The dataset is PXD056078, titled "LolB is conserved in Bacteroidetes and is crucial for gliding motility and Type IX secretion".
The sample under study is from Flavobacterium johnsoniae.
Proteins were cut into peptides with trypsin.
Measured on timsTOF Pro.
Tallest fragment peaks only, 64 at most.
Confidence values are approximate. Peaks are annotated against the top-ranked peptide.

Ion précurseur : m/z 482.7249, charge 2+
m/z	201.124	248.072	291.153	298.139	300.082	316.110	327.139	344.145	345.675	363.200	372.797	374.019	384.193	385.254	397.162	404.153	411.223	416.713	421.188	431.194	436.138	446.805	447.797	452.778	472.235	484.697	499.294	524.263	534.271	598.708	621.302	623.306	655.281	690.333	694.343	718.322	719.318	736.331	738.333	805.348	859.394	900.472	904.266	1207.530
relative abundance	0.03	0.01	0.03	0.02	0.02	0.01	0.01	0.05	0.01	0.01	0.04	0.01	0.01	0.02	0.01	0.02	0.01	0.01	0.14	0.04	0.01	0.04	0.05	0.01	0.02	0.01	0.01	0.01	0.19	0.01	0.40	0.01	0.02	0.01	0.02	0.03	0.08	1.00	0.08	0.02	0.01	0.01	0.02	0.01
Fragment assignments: 421.19 = y3 +MDR, 534.27 = y4 +L, 621.30 = y5 +S, 736.33 = y6 +D, 344.15 = b3 +DID, 718.32 = y6-18, 201.12 = a2
Possible identities:
  DIDSLMDR	99%
Elemental formula: C38H65N11O16S; Share of listed intensity explained: 70%; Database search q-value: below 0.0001; From protein: Protoheme IX farnesyltransferase (ctaB, A5FJD0); Location: 76-83; Observed mass: 963.435 Da; Order taken from the database: D1-I2, M6-R8